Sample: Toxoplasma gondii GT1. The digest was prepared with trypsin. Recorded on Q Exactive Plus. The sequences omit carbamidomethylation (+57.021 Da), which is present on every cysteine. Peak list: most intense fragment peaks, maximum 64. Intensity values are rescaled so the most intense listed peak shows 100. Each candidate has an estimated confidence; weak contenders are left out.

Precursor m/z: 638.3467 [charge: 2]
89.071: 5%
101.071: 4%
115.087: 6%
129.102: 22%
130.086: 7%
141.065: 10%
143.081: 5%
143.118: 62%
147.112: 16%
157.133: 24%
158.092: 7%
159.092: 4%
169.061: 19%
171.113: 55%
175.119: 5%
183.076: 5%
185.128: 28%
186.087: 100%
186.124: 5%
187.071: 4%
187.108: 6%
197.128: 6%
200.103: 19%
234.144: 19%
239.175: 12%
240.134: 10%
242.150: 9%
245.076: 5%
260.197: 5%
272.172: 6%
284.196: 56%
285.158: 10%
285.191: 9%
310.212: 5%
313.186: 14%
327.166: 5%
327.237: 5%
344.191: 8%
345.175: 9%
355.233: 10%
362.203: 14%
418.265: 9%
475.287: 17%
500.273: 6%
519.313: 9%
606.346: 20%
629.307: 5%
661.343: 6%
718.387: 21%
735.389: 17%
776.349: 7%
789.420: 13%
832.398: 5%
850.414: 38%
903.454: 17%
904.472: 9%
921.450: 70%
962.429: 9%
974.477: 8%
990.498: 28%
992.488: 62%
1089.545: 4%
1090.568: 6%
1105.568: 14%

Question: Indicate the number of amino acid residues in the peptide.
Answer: Residues: 13.

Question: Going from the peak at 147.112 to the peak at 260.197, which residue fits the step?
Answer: The observed gap, 113.085, agrees with the residue mass of leucine or isoleucine (L/I), 113.084.

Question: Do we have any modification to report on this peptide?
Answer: None to report.

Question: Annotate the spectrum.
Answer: 921.450 y9, 143.118 a2, 992.488 y10, 284.196 b3, 171.113 b2, 850.414 y8, 185.128 int(LA), 157.133 int(LA-CO), 129.102 y1-H2O, 606.346 y6, 735.389 y7, 147.112 y1, 1105.568 y11, 355.233 b4, 418.265 y4, 519.313 y5, 974.477 y10-H2O, 130.086 y1-NH3, 115.087 int(AA-CO), 143.081 int(AA), 245.076 int(DE), 327.237 a4, 260.197 y2, 832.398 y8-H2O, 187.071 int(AD)

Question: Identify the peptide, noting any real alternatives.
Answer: GILAADESTGTIK (probable)

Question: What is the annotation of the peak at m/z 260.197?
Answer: m/z 260.197 is assigned as y2, that is, the last 2 residues (IK), charge 1+.

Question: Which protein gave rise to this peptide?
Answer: Fructose-bisphosphate aldolase 1 (ald-1, Q8I8I2), residues 29 to 41.

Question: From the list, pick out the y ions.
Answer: y1, y2, y4, y5, y6, y7, y8, y9, y10 and y11.

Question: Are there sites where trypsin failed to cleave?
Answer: Zero missed sites.